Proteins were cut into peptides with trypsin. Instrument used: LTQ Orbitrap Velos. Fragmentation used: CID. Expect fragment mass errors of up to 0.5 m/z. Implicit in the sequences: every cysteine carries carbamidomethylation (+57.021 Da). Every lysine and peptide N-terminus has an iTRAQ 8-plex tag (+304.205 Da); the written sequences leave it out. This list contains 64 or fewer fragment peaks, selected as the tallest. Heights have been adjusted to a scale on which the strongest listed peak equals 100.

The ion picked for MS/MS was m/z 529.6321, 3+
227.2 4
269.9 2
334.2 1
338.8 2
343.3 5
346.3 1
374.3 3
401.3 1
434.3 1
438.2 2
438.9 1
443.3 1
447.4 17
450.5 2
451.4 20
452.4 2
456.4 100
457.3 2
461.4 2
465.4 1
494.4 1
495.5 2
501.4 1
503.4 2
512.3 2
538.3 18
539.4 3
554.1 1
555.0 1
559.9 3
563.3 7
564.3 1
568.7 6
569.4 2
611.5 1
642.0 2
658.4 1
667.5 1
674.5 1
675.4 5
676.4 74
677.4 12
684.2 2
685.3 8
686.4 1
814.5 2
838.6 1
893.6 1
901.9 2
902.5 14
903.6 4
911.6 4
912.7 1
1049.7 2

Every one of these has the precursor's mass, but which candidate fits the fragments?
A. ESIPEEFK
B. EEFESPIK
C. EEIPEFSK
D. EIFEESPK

C: EEIPEFSK.

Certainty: 99%
Marked peaks: 451.4: y1, 538.3: y2, 685.3: y3, 343.3: y3(2+), 911.6: y5, 456.4: y5(2+), 563.3: b2, 676.4: b3, 902.5: b5, 1049.7: b6, 447.4: y5-H2O(2+), 559.9: b7-H2O(2+), 452.4: y1 iso1, 539.4: y2 iso1, 564.3: b2 iso1, 677.4: b3 iso1, 686.4: y3 iso1, 903.6: b5 iso1, 912.7: y5 iso1